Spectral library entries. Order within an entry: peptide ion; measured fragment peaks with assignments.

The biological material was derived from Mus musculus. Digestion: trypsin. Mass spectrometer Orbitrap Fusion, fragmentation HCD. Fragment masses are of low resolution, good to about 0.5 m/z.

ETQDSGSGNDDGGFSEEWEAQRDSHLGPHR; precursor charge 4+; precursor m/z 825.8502
1213.97=0.15; 1213.22=0.32 (y21++); 1156.62=0.23; 1155.73=0.38 (y20++); 1117.35=0.19; 1099.11=0.38; 1098.26=0.65 (y19++); 1069.68=0.24 (y18++); 1041.17=0.31 (y17++); 1024.38=0.20 (y28+++)
1018.67=0.28; 981.69=0.85 (y27+++); 967.64=0.85 (y16++); 943.37=1.00 (y26+++); 914.86=0.63; 914.22=0.91 (y25+++); 909.08=0.39; 895.28=0.57 (y24+++); 866.40=0.85 (y23+++); 860.62=0.35
809.54=0.35; 795.12=0.32 (y13++); 771.06=0.25 (y20+++); 768.64=0.21; 764.52=0.26; 759.15=0.23; 732.43=0.23 (y19+++); 694.30=0.12; 687.11=0.11 (b7-H2O+); 645.45=0.11 (y16+++)
637.66=0.13 (y11++); 543.25=0.23 (b5-H2O+); 456.24=0.24 (b4-H2O+); 402.35=0.25 (y7++); 341.16=0.25 (b3-H2O+); 323.13=0.24; 297.20=0.11; 244.20=0.16; 213.13=0.15 (b2-H2O+); 175.22=0.10 (y1+)
Estimated confidence: very high

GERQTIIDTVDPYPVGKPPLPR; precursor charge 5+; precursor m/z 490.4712
1228.61=0.14 (b11+); 960.59=0.18 (y9+); 913.46=0.14 (b8+); 798.43=0.18 (b7+); 765.44=0.16 (y7+ isotope); 764.43=0.43 (y7+); 737.31=0.17; 686.33=0.14 (b6+ isotope); 685.33=0.35 (b6+); 668.60=0.20 (y12++)
614.59=0.17; 611.55=0.17; 610.81=0.21 (y11++); 580.33=0.34 (y5+ isotope); 579.36=0.99 (y5+); 573.35=0.11 (b5+ isotope); 572.28=0.26 (b5+); 562.42=0.13 (y10++ or y5-NH3+); 544.27=0.13 (a5+); 482.33=0.15 (y4+)
481.42=0.70; 480.76=1.00 (y9++); 458.98=0.23; 432.41=0.14 (y8++); 382.36=0.24; 329.32=0.37; 321.01=0.57; 320.22=0.11; 290.33=0.29 (y5++); 272.35=0.15 (y2+)
261.14=0.12; 233.13=0.19; 217.10=0.16; 201.14=0.12; 197.17=0.21; 187.12=0.15; 186.15=0.27; 169.17=0.44; 136.09=1.00 (imm(Y)); 129.19=0.24
Estimated confidence: very high

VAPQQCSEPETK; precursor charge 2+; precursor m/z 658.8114
1147.50=0.04 (y10+ isotope); 1146.48=0.06 (y10+); 1050.49=0.01 (y9+ isotope); 1049.40=0.02 (y9+); 1032.34=0.01; 922.37=0.05; 921.39=0.10 (y8+); 905.37=0.01 (y8-NH3+ isotope); 904.34=0.03 (y8-NH3+); 899.34=0.02
794.35=0.02 (y7+ isotope); 793.24=0.04 (y7+); 673.25=0.02 (y6-NH3+); 652.63=0.05; 647.11=0.03; 609.44=0.07; 573.94=1.00 (y10++); 565.77=0.03; 565.15=0.08; 525.37=0.02 (y9++)
516.42=0.02; 475.26=0.02 (y4+ isotope); 474.24=0.07 (y4+); 354.17=0.03; 248.17=0.05 (y2+); 227.19=0.01; 226.14=0.10; 198.11=0.02; 171.12=0.03 (b2+); 147.11=0.01 (y1+)
143.02=0.03 (a2+)
Estimated confidence: very high

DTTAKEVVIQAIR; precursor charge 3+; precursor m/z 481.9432
927.55=0.10 (y8+); 845.43=0.11 (b8+ isotope); 844.41=0.21 (b8+); 798.57=0.08 (y7+); 763.39=0.07; 746.34=0.14 (b7+ isotope); 745.38=0.43 (b7+); 727.43=0.08 (b7-H2O+); 699.42=0.16 (y6+); 647.31=0.09 (b6+ isotope)
646.28=0.29 (b6+); 628.33=0.15 (b6-H2O+); 601.39=0.23 (y5+ isotope); 600.39=0.70 (y5+); 529.27=0.08; 528.38=0.08 (y9++); 489.30=0.06; 488.26=0.22 (y4+ isotope); 487.30=1.00 (y4+); 470.23=0.25 (y4-NH3+ or b9-H2O++)
469.23=0.10 (y4-H2O+); 456.33=0.11; 371.13=0.09 (b4-H2O+); 360.18=0.08 (y3+ isotope); 359.22=0.50 (y3+); 303.24=0.07; 300.90=0.12 (y5++); 300.08=0.09 (b3-H2O+); 288.21=0.10 (y2+); 242.16=0.10
235.28=0.14; 217.08=0.09 (b2+); 201.15=0.08; 200.06=0.09; 189.09=0.17 (a2+); 177.08=0.11; 175.12=0.32 (y1+); 173.14=0.14; 144.12=0.16; 129.07=0.23
Estimated confidence: very high